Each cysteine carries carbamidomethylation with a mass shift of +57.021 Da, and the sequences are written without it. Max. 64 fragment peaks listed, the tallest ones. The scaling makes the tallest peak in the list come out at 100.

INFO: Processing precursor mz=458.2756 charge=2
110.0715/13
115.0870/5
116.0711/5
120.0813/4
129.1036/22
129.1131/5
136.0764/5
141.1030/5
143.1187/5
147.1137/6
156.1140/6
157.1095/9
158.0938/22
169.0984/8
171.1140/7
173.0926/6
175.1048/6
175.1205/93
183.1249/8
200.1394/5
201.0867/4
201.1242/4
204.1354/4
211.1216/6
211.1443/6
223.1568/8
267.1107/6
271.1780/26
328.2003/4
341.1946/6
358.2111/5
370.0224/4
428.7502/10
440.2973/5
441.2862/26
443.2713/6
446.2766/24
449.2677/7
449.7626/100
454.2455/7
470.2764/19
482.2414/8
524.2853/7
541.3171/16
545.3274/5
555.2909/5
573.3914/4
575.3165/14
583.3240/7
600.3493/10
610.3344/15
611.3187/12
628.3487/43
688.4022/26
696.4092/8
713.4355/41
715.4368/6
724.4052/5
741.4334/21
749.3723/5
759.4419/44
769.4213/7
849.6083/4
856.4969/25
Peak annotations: a1 at 129.1131 | y1-18 at 157.1095 | y1-17 at 158.0938 | internal EA-28 at 173.0926 | y1 at 175.1205 | internal EA at 201.0867 | internal SL at 201.1242 | b2-17 at 211.1216 | y2-17 at 271.1780 | y3-17 at 358.2111 | y4 at 446.2766 | precursor-18^2 at 449.2677 | precursor-17^2 at 449.7626 | b4 at 470.2764 | b5-17 at 524.2853 | b5 at 541.3171 | y5 at 575.3165 | a6 at 600.3493 | b6-18 at 610.3344 | b6-17 at 611.3187 | b6 at 628.3487 | y6 at 688.4022 | a7 at 713.4355 | b7-17 at 724.4052 | b7 at 741.4334 | y7 at 759.4419
Assignment: RAIEASLR (prob. 99%)
Modifications: none
Elemental formula: C38H70N14O12
Share of listed intensity explained: 67%
Backbone bonds with an ion: 7 of 7
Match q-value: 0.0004
Precursor neutral mass: 914.537 Da
Looks chimeric with: SKEHVNIGTIGHVDHGK, charge 4, m/z 457.75; its peaks: y1 at 147.1137 | y2 at 204.1354 | y3 at 341.1946 | b4 at 482.2414 | y5 at 555.2909 | y7 at 749.3723

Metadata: enzyme=trypsin. For these measurements the instrument was Orbitrap Fusion Lumos and fragmentation was done by HCD.